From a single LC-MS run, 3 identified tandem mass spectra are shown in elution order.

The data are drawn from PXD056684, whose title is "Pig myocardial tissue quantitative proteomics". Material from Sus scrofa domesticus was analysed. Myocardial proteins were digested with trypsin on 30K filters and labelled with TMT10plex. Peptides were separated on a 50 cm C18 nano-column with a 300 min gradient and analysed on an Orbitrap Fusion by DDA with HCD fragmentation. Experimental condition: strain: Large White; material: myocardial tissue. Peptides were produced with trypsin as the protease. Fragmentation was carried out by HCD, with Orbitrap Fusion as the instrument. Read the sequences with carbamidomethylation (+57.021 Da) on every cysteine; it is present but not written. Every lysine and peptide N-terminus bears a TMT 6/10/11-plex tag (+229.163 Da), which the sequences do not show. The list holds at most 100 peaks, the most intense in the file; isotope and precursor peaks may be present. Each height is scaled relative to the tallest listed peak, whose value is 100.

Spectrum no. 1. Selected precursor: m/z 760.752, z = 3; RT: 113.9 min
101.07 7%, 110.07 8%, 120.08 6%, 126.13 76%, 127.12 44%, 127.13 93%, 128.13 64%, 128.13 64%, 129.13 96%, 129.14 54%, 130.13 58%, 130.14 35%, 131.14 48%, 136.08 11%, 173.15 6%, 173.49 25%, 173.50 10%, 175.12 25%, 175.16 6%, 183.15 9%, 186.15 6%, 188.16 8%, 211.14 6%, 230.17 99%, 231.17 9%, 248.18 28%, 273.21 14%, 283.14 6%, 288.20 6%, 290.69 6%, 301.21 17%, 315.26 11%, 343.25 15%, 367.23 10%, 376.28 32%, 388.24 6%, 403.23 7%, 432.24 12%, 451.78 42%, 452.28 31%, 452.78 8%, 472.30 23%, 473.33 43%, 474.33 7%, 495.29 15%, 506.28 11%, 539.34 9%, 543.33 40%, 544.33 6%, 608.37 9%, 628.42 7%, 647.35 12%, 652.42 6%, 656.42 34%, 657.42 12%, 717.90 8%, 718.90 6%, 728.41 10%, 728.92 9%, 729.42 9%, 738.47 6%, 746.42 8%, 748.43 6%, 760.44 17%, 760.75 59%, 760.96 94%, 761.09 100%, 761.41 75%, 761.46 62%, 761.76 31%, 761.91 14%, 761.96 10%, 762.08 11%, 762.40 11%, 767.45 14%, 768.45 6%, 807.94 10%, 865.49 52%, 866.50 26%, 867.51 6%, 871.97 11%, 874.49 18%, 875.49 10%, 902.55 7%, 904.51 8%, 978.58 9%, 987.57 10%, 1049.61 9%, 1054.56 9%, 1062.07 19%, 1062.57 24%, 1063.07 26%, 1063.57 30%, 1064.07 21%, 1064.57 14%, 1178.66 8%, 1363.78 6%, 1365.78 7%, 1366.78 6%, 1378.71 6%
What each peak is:
mz,ion
120.08,imm. F
126.13,reporter
127.12,reporter
127.13,reporter
128.13,reporter
128.13,reporter
129.13,reporter
129.14,reporter
130.13,reporter
130.14,reporter
131.14,reporter
230.17,cleaved tag
231.17,cleaved tag M+1
273.21,a1
301.21,b1
376.28,y1
388.24,b2
451.78,y5²⁺
452.28,y5²⁺ M+1
452.78,y5²⁺ M+2
473.33,y2
474.33,y2 M+1
647.35,b5
760.75,prec³⁺
761.09,prec³⁺ M+1
874.49,b7
875.49,b7 M+1
902.55,y5
987.57,b8
1378.71,b11
Top hit: ASSTANLIFEDCRIPK
Confidence: very high
Alternative assignments: -
Monoisotopic mass: 2279.2349 Da

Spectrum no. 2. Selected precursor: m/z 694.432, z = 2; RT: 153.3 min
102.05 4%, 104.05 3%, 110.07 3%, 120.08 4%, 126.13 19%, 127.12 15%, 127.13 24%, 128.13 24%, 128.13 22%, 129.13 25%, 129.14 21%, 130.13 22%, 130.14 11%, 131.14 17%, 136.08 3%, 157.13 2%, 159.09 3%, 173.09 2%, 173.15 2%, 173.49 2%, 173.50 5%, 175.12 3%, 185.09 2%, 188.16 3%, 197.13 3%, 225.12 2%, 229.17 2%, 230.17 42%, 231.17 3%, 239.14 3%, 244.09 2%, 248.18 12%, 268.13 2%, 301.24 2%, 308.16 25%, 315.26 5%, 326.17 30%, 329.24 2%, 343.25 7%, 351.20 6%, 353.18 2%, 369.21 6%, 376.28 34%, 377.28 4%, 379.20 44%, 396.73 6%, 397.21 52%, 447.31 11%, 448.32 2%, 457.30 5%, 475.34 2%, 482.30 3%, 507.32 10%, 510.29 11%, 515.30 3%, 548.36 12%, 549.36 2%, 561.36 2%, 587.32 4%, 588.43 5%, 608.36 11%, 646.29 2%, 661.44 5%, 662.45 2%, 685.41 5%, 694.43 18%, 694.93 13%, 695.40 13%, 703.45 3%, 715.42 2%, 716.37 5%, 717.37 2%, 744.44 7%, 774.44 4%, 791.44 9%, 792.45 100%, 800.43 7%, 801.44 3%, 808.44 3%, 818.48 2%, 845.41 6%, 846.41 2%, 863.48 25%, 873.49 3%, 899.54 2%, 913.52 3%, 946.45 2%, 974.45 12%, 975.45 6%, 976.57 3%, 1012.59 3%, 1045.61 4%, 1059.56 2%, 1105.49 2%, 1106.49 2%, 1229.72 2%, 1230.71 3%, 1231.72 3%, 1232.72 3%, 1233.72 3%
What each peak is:
mz,ion
126.13,reporter
127.12,reporter
127.13,reporter
128.13,reporter
128.13,reporter
129.13,reporter
129.14,reporter
130.13,reporter
130.14,reporter
131.14,reporter
230.17,cleaved tag
231.17,cleaved tag M+1
315.26,a1
343.25,b1
376.28,y1
377.28,y1 M+1
457.30,b2
475.34,y2
588.43,y3
685.41,b4
694.43,prec²⁺
694.93,prec²⁺ M+1
703.45,y4
800.43,b5
801.44,b5 M+1
818.48,y5
913.52,b6
1012.59,b7
1045.61,y7
Top hit: INIDDLVK
Confidence: high
Alternative assignments: -
Monoisotopic mass: 1386.8488 Da
Apparently also in the isolation window: LEDEEEMNAELTAK/3 at m/z 694.02, with y2 447.31, y3 548.36, b3 587.32, y4 661.44, b4 716.37, b5 845.41, b6 974.45, b7 1105.49

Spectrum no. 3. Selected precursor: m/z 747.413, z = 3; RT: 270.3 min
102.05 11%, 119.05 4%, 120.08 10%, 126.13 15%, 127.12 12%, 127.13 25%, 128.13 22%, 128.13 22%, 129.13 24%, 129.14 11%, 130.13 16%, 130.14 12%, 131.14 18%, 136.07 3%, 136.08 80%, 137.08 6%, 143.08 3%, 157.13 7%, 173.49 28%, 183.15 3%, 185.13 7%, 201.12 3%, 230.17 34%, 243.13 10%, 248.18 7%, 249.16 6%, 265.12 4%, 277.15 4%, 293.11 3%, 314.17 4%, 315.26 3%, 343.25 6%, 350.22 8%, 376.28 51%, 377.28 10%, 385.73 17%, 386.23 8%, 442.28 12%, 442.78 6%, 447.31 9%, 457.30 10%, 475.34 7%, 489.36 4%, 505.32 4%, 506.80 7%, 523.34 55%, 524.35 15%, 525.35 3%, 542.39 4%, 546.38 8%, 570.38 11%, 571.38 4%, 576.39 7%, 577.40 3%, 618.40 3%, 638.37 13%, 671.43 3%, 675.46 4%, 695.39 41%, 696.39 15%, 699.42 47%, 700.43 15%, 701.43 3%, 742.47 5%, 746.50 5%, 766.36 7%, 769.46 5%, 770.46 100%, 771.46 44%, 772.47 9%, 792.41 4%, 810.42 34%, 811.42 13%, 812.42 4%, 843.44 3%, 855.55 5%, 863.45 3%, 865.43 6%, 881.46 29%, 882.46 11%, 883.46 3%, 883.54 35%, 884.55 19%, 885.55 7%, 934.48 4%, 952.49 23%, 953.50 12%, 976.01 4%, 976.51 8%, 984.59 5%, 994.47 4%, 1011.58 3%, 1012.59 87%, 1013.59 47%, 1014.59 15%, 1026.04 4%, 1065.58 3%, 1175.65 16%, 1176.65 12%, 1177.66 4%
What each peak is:
mz,ion
102.05,imm. E
120.08,imm. F
126.13,reporter
127.12,reporter
127.13,reporter
128.13,reporter
128.13,reporter
129.13,reporter
129.14,reporter
130.13,reporter
130.14,reporter
131.14,reporter
136.08,imm. Y
137.08,imm. Y M+1
143.08,internal AA
157.13,internal AI-CO
185.13,internal AI
230.17,cleaved tag
243.13,internal LE
249.16,internal YL-CO
265.12,internal EY-CO
277.15,internal YL
293.11,internal EY
314.17,internal LEA
315.26,a1
343.25,b1
376.28,y1
377.28,y1 M+1
457.30,b2
523.34,y2
524.35,y2 M+1
525.35,y2 M+2
542.39,a3
570.38,b3
571.38,b3 M+1
638.37,y3
671.43,a4
695.39,y4
696.39,y4 M+1
699.42,b4
700.43,b4 M+1
701.43,b4 M+2
742.47,a5
770.46,b5
771.46,b5 M+1
772.47,b5 M+2
792.41,y5-H2O
810.42,y5
811.42,y5 M+1
812.42,y5 M+2
855.55,a6
863.45,y6-H2O
881.46,y6
882.46,y6 M+1
883.46,y6 M+2
883.54,b6
884.55,b6 M+1
885.55,b6 M+2
934.48,y7-H2O
952.49,y7
953.50,y7 M+1
984.59,a7
1012.59,b7
1013.59,b7 M+1
1014.59,b7 M+2
1065.58,y8
1175.65,b8
1176.65,b8 M+1
1177.66,b8 M+2
Top hit: LNLEAIEYLAADGDFK
Confidence: very high
Alternative assignments: -
Monoisotopic mass: 2239.2142 Da; From protein: Galectin (Q7M2S1)